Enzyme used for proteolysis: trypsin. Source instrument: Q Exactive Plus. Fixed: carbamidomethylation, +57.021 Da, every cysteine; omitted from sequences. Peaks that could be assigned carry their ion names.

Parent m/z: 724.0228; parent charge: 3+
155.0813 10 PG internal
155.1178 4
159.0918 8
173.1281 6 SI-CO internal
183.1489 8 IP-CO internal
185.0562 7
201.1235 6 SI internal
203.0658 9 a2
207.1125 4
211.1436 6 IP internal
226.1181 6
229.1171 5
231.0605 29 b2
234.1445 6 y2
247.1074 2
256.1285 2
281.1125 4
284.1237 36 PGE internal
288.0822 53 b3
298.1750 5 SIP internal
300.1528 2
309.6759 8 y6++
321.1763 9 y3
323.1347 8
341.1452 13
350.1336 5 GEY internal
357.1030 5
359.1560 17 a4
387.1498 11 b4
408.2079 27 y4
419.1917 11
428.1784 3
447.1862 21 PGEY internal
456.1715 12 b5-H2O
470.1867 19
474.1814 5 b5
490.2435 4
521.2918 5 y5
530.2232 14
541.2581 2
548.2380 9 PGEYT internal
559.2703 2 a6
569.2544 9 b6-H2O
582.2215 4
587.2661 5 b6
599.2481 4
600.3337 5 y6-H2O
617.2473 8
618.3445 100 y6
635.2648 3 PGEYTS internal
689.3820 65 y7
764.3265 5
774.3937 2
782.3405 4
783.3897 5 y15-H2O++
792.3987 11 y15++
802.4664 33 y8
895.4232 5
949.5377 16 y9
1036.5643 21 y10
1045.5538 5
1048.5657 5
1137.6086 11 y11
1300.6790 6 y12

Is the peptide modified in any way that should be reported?
No, nothing to report.

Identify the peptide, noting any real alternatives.
- DDGVSIPGEYTSFLAPISSSK, probability 0.99